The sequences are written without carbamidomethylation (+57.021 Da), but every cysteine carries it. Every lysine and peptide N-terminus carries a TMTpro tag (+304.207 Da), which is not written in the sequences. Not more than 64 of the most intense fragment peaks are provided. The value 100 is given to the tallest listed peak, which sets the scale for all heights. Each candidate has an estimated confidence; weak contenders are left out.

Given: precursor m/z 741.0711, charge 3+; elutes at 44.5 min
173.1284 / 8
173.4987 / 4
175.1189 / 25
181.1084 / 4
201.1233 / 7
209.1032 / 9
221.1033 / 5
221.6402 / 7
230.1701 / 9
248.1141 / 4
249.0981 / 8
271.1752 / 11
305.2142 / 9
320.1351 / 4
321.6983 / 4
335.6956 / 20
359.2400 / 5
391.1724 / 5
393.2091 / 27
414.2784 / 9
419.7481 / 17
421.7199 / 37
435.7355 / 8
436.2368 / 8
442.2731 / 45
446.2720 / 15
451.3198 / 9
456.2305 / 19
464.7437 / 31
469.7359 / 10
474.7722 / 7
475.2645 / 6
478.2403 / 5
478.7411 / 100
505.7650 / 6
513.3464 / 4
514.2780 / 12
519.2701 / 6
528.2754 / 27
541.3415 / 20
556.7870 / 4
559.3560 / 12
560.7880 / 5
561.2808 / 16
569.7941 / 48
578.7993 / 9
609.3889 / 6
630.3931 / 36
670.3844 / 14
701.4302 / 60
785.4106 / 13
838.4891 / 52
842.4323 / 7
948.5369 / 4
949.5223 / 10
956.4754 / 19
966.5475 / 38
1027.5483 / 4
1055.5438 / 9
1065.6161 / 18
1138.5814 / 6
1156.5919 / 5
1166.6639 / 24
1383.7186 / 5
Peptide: HVEDGNVTVQHAALSALR 99%
Chemical formula: C89[13C]7H158N28[15N]2O30
Error: -0.9 ppm
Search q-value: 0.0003
Source protein: Rap1 GTPase-GDP dissociation stimulator 1 (Rap1gds1, A0A0G2K1D2)
Protein's organism: Rattus norvegicus
Residues whose order the peaks leave open: A16-L17
Peak annotations:
ion	m/z
internal-VT-CO	173.1284
y1	175.1189
internal-HA-CO	181.1084
internal-VT	201.1233
internal-HA	209.1032
b1^2+	221.6402
b2^2+	271.1752
tag ion	305.2142
b3^2+	335.6956
y3	359.2400
b4^2+	393.2091
a1	414.2784
y8^2+	419.7481
b5^2+	421.7199
b1	442.2731
y4	446.2720
b6-H2O^2+	469.7359
y9-H2O^2+	474.7722
y9-NH3^2+	475.2645
b6^2+	478.7411
a2	513.3464
b7-H2O^2+	519.2701
b7^2+	528.2754
b2	541.3415
y5	559.3560
b8-H2O^2+	569.7941
b8^2+	578.7993
y6	630.3931
b3	670.3844
y7	701.4302
b4	785.4106
y8	838.4891
b5	842.4323
y9-H2O	948.5369
y9-NH3	949.5223
b6	956.4754
y9	966.5475
a7	1027.5483
b7	1055.5438
y10	1065.6161
b8-H2O	1138.5814
b8	1156.5919
y11	1166.6639
b10	1383.7186

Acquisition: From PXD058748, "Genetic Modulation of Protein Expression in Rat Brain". Sample organism: Rattus norvegicus. The proteins had been digested by trypsin. Precursors were fragmented using HCD; instrument: Orbitrap Fusion.